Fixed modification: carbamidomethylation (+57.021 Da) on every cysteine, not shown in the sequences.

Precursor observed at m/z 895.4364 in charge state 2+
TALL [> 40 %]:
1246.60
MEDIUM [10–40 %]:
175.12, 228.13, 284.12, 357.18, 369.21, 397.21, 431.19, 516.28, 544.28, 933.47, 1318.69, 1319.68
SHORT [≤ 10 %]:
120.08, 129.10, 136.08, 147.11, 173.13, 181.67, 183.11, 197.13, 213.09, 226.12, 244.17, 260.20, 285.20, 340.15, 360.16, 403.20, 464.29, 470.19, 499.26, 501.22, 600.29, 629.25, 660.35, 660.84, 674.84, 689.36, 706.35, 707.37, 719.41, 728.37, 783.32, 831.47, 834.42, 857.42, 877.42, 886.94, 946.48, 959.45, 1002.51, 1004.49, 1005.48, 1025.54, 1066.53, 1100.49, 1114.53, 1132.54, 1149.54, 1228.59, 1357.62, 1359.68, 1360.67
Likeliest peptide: FPDALPSEPEQDGFIK
Est. probability: 0.99
Modified residues: none | Chemical formula: C82H120N18O27 | Precursor mass error: +0.7 ppm | Matched intensity: 50% | Bonds covered: 9 of 15 | Order not fixed by the main ion series: F1-D3, S7-E8, P9-E10, Q11-D12, G13-F14
What each peak is: {"147.11": "y1", "260.20": "y2", "464.29": "y4", "707.37": "y6", "933.47": "y8", "1149.54": "y10", "1246.60": "y11", "1359.68": "y12", "360.16": "b3", "431.19": "b4", "544.28": "b5", "129.10": "y1-18", "689.36": "y6-18", "1228.59": "y11-18", "403.20": "a4", "516.28": "a5", "284.12": "int. PDA", "369.21": "int. ALPS", "397.21": "int. PDAL", "120.08": "Imm-F"}

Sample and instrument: Sample species: Mycobacterium tuberculosis H37Rv. The proteins were cleaved with trypsin. Instrument = Orbitrap Eclipse.